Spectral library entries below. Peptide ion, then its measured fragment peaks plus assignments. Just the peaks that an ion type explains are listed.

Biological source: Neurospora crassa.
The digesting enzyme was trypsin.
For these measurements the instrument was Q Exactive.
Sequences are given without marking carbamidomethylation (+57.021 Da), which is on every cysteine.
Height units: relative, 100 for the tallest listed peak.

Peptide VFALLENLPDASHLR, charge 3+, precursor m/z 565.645
102.055 : 6.5 = E immonium
110.072 : 10.5 = H immonium
120.081 : 100.0 = F immonium
157.134 : 12.7 = AL-CO internal
175.119 : 19.7 = y1
183.150 : 6.6 = LP-CO internal
185.129 : 14.7 = AL internal
199.181 : 12.5 = LL-CO internal
211.144 : 4.9 = LP internal
213.088 : 3.6 = PD internal
215.139 : 9.8 = LE-CO internal
219.150 : 49.2 = a2
226.083 : 5.6 = EN-H2O internal
227.176 : 6.7 = LL internal
243.134 : 13.0 = LE internal
244.093 : 9.8 = EN internal
247.145 : 32.2 = b2
251.151 : 5.2 = HL internal
288.204 : 4.4 = y2
298.213 : 4.1 = ALL internal
318.183 : 14.9 = b3
332.197 : 5.8 = FAL internal
357.177 : 13.7 = LEN internal
398.211 : 13.0 = y7++
470.261 : 3.8 = LLEN internal
512.294 : 4.9 = y4
583.333 : 37.0 = y5
698.361 : 11.7 = y6
778.393 : 3.7 = y7-NH3
795.413 : 78.8 = y7
908.502 : 9.2 = y8
1022.547 : 9.8 = y9
1151.585 : 5.7 = y10
Confidence in the match: confident

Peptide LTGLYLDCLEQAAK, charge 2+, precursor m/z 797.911
101.072 : 15.6 = Q immonium
102.056 : 8.6 = E immonium
129.103 : 30.5 = y1-H2O
130.087 : 13.1 = y1-NH3
136.076 : 87.8 = Y immonium
143.118 : 15.9 = GL-CO internal
147.113 : 27.1 = y1
159.077 : 8.5 = TG internal
171.114 : 11.2 = GL internal
187.145 : 42.0 = a2
197.129 : 30.2 = b2-H2O
201.124 : 59.7 = y2-NH3
215.140 : 40.3 = b2
218.150 : 11.9 = y2
240.099 : 12.8 = EQ-H2O internal
243.134 : 16.6 = LE internal
249.160 : 24.9 = LY-CO internal
254.151 : 100.0 = b3-H2O
258.108 : 10.1 = EQ internal
272.161 : 54.8 = b3
274.123 : 9.4 = CL internal
276.065 : 10.4 = DC internal
277.155 : 14.4 = LY internal
289.188 : 17.4 = y3
334.177 : 14.2 = GLY internal
371.191 : 9.9 = LEQ internal
389.149 : 15.8 = LDC internal
392.182 : 9.2 = YLD internal
400.221 : 16.8 = y4-NH3
435.225 : 9.7 = TGLY internal
518.193 : 9.3 = DCLE internal
546.290 : 18.0 = y5
659.377 : 10.4 = y6
819.406 : 21.5 = y7
918.434 : 8.9 = b8-H2O
934.434 : 39.2 = y8
1047.520 : 34.1 = y9
1210.583 : 20.3 = y10
Confidence in the match: confident

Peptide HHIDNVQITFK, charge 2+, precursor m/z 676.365
101.072 : 10.5 = Q immonium
110.072 : 100.0 = H immonium
120.081 : 30.5 = F immonium
129.103 : 60.6 = y1-H2O
130.087 : 19.0 = y1-NH3
147.113 : 44.9 = y1
247.130 : 14.5 = a2
275.126 : 53.3 = b2
294.182 : 25.9 = y2
343.162 : 6.4 = IDN internal
358.679 : 6.6 = b6++
370.199 : 17.6 = b3-H2O
388.206 : 7.1 = b3
395.230 : 19.4 = y3
508.311 : 7.6 = y4
607.830 : 7.8 = y10++
617.277 : 13.3 = b5
716.350 : 11.6 = b6
844.406 : 17.9 = b7
964.521 : 10.7 = y8
1077.593 : 11.7 = y9
Confidence in the match: fairly confident

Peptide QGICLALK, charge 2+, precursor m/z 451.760
101.072 : 20.0 = a1
129.103 : 89.3 = y1-H2O
130.087 : 90.1 = y1-NH3
133.044 : 50.7 = C(cam) immonium
147.113 : 100.0 = y1
158.093 : 24.6 = a2
168.077 : 17.2 = b2-H2O
169.061 : 13.2 = b2-NH3
260.197 : 32.2 = y2
282.145 : 16.4 = b3-NH3
299.173 : 12.4 = b3
331.236 : 34.9 = y3
345.160 : 44.3 = CLA internal
441.193 : 12.9 = b4-H2O
442.178 : 13.6 = b4-NH3
442.750 : 6.3 = p-H2O++
444.320 : 24.2 = y4
458.243 : 5.6 = ICLA internal
554.278 : 34.5 = b5-H2O
604.350 : 32.9 = y5
625.314 : 39.3 = b6-H2O
Confidence in the match: confident

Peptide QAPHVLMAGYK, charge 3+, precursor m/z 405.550
101.107 : 3.9 = K immonium
104.053 : 27.7 = M immonium
110.072 : 80.1 = H immonium
129.066 : 4.3 = AG internal
129.103 : 65.5 = y1-H2O
130.087 : 65.2 = y1-NH3
136.076 : 100.0 = Y immonium
147.113 : 51.3 = y1
182.093 : 16.0 = b2-H2O
203.086 : 6.0 = MA internal
208.606 : 18.2 = b4-H2O++
258.141 : 9.2 = b5-H2O++
260.108 : 8.5 = MAG internal
292.166 : 4.8 = y2-H2O
310.177 : 30.6 = y2
314.685 : 4.9 = b6-H2O++
334.188 : 5.7 = PHV internal
367.198 : 31.0 = y3
416.204 : 38.5 = b4-H2O
417.189 : 62.2 = b4-NH3
438.234 : 35.1 = y4
459.742 : 6.5 = y8++
516.258 : 48.3 = b5-NH3
569.271 : 27.6 = y5
629.338 : 22.2 = b6-NH3
682.354 : 16.6 = y6
760.380 : 5.1 = b7-NH3
781.426 : 7.4 = y7
Confidence in the match: confident

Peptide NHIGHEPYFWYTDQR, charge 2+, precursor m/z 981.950
110.072 : 27.2 = H immonium
120.081 : 12.4 = F immonium
158.093 : 2.1 = y1-NH3
159.092 : 5.0 = W immonium
167.093 : 2.2 = GH-CO internal
175.119 : 13.5 = y1
195.089 : 8.6 = GH internal
224.114 : 8.1 = a2
235.083 : 50.8 = b2-NH3
252.110 : 100.0 = b2
261.124 : 2.1 = PY internal
267.110 : 5.7 = HE internal
286.153 : 8.4 = y2-NH3
303.178 : 71.9 = y2
308.173 : 10.7 = HIG internal
324.131 : 10.0 = GHE internal
347.184 : 10.3 = b3-H2O
348.169 : 8.4 = b3-NH3
365.194 : 32.7 = b3
405.187 : 9.1 = b4-NH3
408.192 : 2.4 = PYF internal
422.213 : 6.9 = b4
437.215 : 6.0 = IGHE internal
531.278 : 6.2 = a5
542.246 : 2.9 = b5-NH3
559.277 : 11.8 = b5
660.317 : 7.3 = a6
671.287 : 7.5 = b6-NH3
682.312 : 6.2 = y5
688.316 : 13.9 = b6
868.391 : 7.7 = y6
1015.456 : 6.6 = y7
1275.585 : 48.5 = y9
1386.587 : 5.4 = y10-H2O
1404.605 : 8.0 = y10
1598.705 : 14.9 = y12
Confidence in the match: confident